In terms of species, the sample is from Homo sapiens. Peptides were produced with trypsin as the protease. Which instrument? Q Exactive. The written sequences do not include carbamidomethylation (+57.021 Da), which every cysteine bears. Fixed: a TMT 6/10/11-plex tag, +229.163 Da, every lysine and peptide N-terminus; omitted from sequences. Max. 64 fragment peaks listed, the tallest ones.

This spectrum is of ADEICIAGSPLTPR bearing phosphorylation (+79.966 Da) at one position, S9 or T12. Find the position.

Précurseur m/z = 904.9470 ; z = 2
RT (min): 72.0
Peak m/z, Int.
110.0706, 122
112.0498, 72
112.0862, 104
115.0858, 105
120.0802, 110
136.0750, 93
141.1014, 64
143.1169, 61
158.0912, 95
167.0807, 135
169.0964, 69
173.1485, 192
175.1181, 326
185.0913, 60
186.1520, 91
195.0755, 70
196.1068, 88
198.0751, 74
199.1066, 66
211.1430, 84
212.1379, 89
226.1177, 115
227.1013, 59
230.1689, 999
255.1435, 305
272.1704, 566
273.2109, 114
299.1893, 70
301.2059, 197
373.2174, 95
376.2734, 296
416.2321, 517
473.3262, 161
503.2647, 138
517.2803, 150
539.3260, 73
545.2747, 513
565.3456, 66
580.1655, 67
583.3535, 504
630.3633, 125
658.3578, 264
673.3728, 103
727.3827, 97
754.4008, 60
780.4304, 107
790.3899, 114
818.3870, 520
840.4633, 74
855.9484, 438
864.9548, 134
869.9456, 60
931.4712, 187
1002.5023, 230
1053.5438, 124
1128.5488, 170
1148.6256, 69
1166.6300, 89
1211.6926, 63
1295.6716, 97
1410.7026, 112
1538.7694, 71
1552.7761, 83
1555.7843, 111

The location is S9: ADEICIAGS[+79.9663]PLTPR. Looking at y3 at 373.2174 and y5 at 583.3535, the match is with S9, not with T12.

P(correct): 99%
Matched peaks: immonium R-NH3 112.0862 | y1-NH3 158.0912 | y1 175.1181 | internal-TP 199.1066 | internal-PL 211.1430 | whole tag 230.1689 | y2-NH3 255.1435 | y2 272.1704 | a1 273.2109 | b1 301.2059 | y3 373.2174 | b2 416.2321 | a3 517.2803 | b3 545.2747 | y5-H2O 565.3456 | y5 583.3535 | a4 630.3633 | b4 658.3578 | y8-H3PO4 780.4304 | a5 790.3899 | b5 818.3870 | precursor-H3PO4++ 855.9484 | b6 931.4712 | b7 1002.5023 | y10-H3PO4 1053.5438 | b9-H3PO4 1128.5488 | y11-H3PO4 1166.6300 | y12-H3PO4 1295.6716 | y13-H3PO4 1410.7026